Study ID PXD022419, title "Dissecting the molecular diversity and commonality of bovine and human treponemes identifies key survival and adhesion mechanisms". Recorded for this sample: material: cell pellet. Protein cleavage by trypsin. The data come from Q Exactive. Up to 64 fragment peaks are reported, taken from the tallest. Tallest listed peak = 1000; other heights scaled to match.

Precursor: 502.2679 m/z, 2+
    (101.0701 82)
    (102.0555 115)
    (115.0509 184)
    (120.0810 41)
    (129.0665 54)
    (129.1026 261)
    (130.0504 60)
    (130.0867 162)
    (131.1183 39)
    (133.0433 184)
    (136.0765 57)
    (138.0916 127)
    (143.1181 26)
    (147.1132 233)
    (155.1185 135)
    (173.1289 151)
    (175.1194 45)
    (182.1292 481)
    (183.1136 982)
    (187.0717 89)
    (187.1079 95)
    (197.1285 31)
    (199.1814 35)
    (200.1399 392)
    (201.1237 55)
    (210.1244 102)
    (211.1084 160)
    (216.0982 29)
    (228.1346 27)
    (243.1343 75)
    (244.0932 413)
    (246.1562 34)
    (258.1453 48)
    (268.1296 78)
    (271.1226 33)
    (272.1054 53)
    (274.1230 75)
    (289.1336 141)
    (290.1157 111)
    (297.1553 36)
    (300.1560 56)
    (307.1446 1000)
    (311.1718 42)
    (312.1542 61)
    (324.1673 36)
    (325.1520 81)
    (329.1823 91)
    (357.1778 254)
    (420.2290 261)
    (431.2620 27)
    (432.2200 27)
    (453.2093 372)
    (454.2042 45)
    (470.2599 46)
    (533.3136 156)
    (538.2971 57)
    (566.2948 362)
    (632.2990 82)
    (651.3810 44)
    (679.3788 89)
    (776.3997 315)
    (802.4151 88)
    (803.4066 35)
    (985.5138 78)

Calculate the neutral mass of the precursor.
Neutral mass = 2 × (m/z − 1.00728) = 1002.521 Da.

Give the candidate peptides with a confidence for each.
1. QVGGELIC(cam)K [firm, 99%]

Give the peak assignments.
a1 at 101.0701, imm(E) at 102.0555, int(GG) at 115.0509, y1-18 at 129.1026, y1-17 at 130.0867, imm(C(cam)) at 133.0433, y1 at 147.1132, int(GE) at 187.0717, a2 at 200.1399, b2-18 at 210.1244, b2-17 at 211.1084, b2 at 228.1346, int(EL) at 243.1343, int(GGE) at 244.0932, b3-17 at 268.1296, int(IC(cam)) at 274.1230, y2-18 at 289.1336, y2-17 at 290.1157, int(GEL) at 300.1560, y2 at 307.1446, b4-18 at 324.1673, b4-17 at 325.1520, int(GGEL) at 357.1778, y3 at 420.2290, b5-18 at 453.2093, y4 at 533.3136, b6-18 at 566.2948, b7-18 at 679.3788, y7 at 776.3997

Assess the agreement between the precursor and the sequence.
From the calculated m/z, 502.2657, an error of +4.4 ppm follows.

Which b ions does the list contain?
b2.